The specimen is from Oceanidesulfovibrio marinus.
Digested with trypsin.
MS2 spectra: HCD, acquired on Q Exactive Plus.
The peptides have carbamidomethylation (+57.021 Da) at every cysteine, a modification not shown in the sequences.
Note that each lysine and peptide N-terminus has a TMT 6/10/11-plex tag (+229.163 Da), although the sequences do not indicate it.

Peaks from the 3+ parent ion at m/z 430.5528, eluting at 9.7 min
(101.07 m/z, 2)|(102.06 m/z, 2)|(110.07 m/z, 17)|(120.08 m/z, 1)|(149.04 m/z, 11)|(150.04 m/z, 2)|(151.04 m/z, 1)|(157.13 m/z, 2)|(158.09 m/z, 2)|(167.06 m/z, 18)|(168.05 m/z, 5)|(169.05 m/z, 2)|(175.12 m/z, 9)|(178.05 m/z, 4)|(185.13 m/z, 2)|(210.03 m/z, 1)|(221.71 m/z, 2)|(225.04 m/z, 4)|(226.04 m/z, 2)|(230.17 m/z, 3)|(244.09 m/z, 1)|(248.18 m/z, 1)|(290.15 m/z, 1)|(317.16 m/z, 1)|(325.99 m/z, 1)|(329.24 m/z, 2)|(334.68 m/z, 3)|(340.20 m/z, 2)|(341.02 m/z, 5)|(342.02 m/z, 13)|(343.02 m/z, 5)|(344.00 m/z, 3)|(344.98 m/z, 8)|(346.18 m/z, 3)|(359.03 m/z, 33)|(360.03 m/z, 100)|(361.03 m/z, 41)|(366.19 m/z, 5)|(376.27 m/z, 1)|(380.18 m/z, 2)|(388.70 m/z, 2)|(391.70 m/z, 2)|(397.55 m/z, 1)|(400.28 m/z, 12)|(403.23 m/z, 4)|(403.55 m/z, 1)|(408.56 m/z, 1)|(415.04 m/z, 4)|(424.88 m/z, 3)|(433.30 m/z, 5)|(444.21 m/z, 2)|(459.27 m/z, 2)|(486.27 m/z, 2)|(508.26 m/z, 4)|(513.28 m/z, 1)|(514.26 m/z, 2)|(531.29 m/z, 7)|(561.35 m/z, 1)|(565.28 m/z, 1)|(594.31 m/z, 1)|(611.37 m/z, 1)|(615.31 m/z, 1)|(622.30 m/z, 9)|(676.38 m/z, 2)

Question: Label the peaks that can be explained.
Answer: 101.07 (imm. Q) | 110.07 (imm. H) | 158.09 (y1-NH3) | 175.12 (y1) | 230.17 (cleaved tag) | 290.15 (y2) | 334.68 (y5++) | 380.18 (b5++) | 391.70 (y7++) | 403.23 (y3) | 424.88 (parent-NH3+++) | 444.21 (b6++) | 508.26 (b2) | 513.28 (y4-H2O) | 514.26 (y4-NH3) | 531.29 (y4) | 565.28 (b3) | 594.31 (a4) | 622.30 (b4)

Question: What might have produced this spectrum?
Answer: YDGGHQLDR, 99%

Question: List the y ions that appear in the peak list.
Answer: y1, y2, y3, y4, y5 and y7.

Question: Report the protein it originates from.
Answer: DUF1722 domain-containing protein (DQK91_11510, A0A6P1ZGQ4), residues 29 to 37.